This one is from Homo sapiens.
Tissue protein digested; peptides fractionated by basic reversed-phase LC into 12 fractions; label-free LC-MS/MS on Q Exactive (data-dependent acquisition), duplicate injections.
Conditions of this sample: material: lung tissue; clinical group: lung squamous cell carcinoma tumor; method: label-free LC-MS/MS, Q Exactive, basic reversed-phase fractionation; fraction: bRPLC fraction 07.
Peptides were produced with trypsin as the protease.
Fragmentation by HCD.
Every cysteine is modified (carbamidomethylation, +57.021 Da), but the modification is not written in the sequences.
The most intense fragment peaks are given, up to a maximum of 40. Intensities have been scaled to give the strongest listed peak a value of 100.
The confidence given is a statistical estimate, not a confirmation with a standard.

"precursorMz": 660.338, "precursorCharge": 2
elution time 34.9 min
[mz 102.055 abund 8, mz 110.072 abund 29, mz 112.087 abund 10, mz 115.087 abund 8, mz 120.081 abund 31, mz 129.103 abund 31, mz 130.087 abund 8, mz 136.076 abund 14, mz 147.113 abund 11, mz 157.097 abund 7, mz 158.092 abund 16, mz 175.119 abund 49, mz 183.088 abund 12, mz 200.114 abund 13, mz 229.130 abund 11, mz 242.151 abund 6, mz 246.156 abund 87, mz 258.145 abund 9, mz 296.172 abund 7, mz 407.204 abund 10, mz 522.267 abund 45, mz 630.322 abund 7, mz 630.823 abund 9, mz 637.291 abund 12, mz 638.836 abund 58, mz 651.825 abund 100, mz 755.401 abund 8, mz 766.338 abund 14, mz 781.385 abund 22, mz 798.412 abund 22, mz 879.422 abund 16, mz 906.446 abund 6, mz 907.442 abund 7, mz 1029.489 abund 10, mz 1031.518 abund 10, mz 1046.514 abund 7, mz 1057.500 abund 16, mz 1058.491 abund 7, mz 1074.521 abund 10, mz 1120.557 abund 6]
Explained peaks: E immonium (102.055) | R-NH3 immonium (112.087) | F immonium (120.081) | y1-NH3 (158.092) | y1 (175.119) | b1 (200.114) | y2-NH3 (229.130) | internal LQ (242.151) | y2 (246.156) | b2-NH3 (296.172) | y4 (522.267) | y5 (637.291) | p-NH3 2+ (651.825) | y6 (766.338) | b6-NH3 (781.385) | b6 (798.412) | y7 (879.422) | b8-NH3 (1057.500) | b8 (1074.521) | y9 (1120.557)
Call: [+43.0058]-RLQIEDFEAR 0.99
Chemical formula: C56H90N18O19 | Protein: NADH dehydrogenase [ubiquinone] 1 alpha subcomplex subunit 13 (NDUFA13, Q9P0J0) | Protein's organism: Homo sapiens | Observed mass: 1318.661 Da | Order not shown by the fragments: L2-Q3, F7-E8